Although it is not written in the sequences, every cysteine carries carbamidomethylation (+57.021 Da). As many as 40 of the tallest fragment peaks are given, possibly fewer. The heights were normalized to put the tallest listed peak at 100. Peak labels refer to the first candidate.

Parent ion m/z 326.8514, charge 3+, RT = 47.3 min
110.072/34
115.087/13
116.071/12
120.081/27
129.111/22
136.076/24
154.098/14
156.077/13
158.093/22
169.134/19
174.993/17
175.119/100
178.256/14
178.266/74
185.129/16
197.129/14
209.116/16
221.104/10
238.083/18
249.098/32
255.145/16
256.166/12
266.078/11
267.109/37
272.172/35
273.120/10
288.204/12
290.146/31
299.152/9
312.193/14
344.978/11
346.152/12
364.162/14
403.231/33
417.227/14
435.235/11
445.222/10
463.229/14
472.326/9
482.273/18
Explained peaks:
175.12	y1
290.15	y2
403.23	y3
267.11	b2
364.16	b3
463.23	b4
158.09	y1-NH3
273.12	y2-NH3
249.10	b2-H2O
346.15	b3-H2O
445.22	b4-H2O
435.24	a4
169.13	int(PV-CO)
197.13	int(PV)
110.07	H immonium
Peptide call: EHPVLLN(deam)R (almost certain)
Modifications: deamidation on N7; Calculated mass: 977.5294 Da; Precursor error: +3.0 ppm; Bond coverage: 6 of 7; Source protein: DNA-directed RNA polymerase subunit beta' (rpoC, Q2K9M3); Protein positions: 420-427; Protein's organism: Rhizobium etli; Neutral mass: 977.532 Da; Stretches of unproven order: E1-H2

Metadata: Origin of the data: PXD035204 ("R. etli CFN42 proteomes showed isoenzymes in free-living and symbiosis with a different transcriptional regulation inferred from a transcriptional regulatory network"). Source organism: Rhizobium etli CFN 42. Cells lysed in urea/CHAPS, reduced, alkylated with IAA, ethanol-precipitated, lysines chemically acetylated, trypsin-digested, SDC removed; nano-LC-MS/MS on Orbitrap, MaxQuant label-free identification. Sample conditions: strain: CFN42; material: free-living cells; setting: free-living culture; time: 6 h growth; medium: minimal medium with ammonium chloride and succinate. The proteins underwent trypsin digestion. The mass spectrometer used was LTQ, with HCD as the fragmentation method.